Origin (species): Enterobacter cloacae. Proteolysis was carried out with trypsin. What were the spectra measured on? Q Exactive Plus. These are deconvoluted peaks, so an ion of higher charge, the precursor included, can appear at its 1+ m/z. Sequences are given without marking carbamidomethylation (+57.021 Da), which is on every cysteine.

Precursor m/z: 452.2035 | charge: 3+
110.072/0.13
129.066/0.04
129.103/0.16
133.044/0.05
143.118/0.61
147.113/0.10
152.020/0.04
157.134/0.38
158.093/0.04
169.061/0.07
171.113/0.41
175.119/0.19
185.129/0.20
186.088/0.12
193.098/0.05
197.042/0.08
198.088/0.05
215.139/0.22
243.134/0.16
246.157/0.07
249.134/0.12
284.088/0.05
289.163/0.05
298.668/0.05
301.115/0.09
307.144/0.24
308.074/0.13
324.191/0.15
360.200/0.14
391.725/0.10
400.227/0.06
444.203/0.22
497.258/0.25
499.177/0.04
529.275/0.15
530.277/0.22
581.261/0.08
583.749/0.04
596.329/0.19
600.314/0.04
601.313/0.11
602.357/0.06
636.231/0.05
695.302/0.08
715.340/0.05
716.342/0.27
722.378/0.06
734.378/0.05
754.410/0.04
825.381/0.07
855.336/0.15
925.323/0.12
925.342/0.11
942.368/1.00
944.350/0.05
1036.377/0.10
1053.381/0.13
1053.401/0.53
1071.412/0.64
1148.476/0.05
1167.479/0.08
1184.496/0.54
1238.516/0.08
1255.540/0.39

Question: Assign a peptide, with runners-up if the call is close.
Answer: VALESCNHHCK - secure, 99%

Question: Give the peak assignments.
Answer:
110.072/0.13 imm. H
129.066/0.04 unassigned
129.103/0.16 y1-H2O
133.044/0.05 imm. C(cam)
143.118/0.61 a2
147.113/0.10 y1
152.020/0.04 unassigned
157.134/0.38 AL-CO internal
158.093/0.04 unassigned
169.061/0.07 unassigned
171.113/0.41 b2
175.119/0.19 unassigned
185.129/0.20 AL internal
186.088/0.12 unassigned
193.098/0.05 unassigned
197.042/0.08 unassigned
198.088/0.05 unassigned
215.139/0.22 LE-CO internal
243.134/0.16 LE internal
246.157/0.07 unassigned
249.134/0.12 unassigned
284.088/0.05 unassigned
289.163/0.05 unassigned
298.668/0.05 unassigned
301.115/0.09 unassigned
307.144/0.24 y2
308.074/0.13 unassigned
324.191/0.15 unassigned
360.200/0.14 unassigned
391.725/0.10 unassigned
400.227/0.06 unassigned
444.203/0.22 y3
497.258/0.25 unassigned
499.177/0.04 SCNH internal
529.275/0.15 unassigned
530.277/0.22 unassigned
581.261/0.08 y4
583.749/0.04 y9-H2O^2
596.329/0.19 unassigned
600.314/0.04 unassigned
601.313/0.11 unassigned
602.357/0.06 unassigned
636.231/0.05 unassigned
695.302/0.08 y5
715.340/0.05 unassigned
716.342/0.27 unassigned
722.378/0.06 unassigned
734.378/0.05 unassigned
754.410/0.04 unassigned
825.381/0.07 unassigned
855.336/0.15 y6
925.323/0.12 unassigned
925.342/0.11 y7-NH3
942.368/1.00 y7
944.350/0.05 unassigned
1036.377/0.10 unassigned
1053.381/0.13 unassigned
1053.401/0.53 y8-H2O
1071.412/0.64 y8
1148.476/0.05 unassigned
1167.479/0.08 y9-NH3
1184.496/0.54 y9
1238.516/0.08 y10-NH3
1255.540/0.39 y10

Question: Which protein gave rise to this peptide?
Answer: N-acetylmuramic acid 6-phosphate etherase (HWQ14_13295, A0A7H8UGI7), residues 243 to 253.

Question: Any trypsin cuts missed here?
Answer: Zero.

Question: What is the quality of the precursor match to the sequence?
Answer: A theoretical m/z of 452.2045 puts the error at -2.3 ppm.